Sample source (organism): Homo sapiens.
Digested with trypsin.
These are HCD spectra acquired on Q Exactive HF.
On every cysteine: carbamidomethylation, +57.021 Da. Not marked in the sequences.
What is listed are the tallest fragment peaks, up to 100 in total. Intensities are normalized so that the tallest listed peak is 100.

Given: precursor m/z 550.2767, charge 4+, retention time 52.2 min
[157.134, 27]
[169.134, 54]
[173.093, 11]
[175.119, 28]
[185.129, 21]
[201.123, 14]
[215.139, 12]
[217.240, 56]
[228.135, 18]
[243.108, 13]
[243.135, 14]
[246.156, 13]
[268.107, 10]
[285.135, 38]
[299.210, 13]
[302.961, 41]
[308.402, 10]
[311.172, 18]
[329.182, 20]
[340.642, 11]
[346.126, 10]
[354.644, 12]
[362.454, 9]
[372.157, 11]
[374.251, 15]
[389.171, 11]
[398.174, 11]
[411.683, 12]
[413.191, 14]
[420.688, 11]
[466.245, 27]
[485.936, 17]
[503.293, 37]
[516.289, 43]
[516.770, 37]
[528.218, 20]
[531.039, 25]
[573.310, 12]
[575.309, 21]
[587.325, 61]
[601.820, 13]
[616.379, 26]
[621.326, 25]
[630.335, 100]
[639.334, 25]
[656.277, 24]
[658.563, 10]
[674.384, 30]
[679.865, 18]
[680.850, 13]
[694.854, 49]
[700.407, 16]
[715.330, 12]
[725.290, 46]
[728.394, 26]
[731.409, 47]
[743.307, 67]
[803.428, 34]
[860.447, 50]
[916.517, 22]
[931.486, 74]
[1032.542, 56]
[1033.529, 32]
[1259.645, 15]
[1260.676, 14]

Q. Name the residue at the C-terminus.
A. Residue: arginine (R).

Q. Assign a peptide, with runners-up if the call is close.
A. FHQDQSPVGGLTAEDIEKAR (99%)

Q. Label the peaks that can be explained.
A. 175.12 is y1, 246.16 is y2, 374.25 is y3, 503.29 is y4, 616.38 is y5, 731.41 is y6, 860.45 is y7, 931.49 is y8, 466.25 is y8(2+), 311.17 is y8(3+), 1032.54 is y9, 516.77 is y9(2+), 573.31 is y10(2+), 601.82 is y11(2+), 1259.65 is y12, 630.34 is y12(2+), 679.87 is y13(2+), 728.39 is y14(2+), 485.94 is y14(3+), 285.14 is b2, 413.19 is b3, 528.22 is b4, 656.28 is b5, 743.31 is b6, 372.16 is b6(2+), 420.69 is b7(2+), 621.33 is y12-18(2+), 725.29 is b6-18, 411.68 is b7-18(2+), 173.09 is int. TA, 215.14 is int. LT, 228.14 is int. GGL, 243.14 is int. IE, 329.18 is int. EKA

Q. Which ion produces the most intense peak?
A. What appears at m/z 630.335 is y12(2+), namely the last 12 residues (GGLTAEDIEKAR), charge 2+.

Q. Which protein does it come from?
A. Atypical kinase COQ8A, mitochondrial (COQ8A, Q8NI60), residues 163 to 182.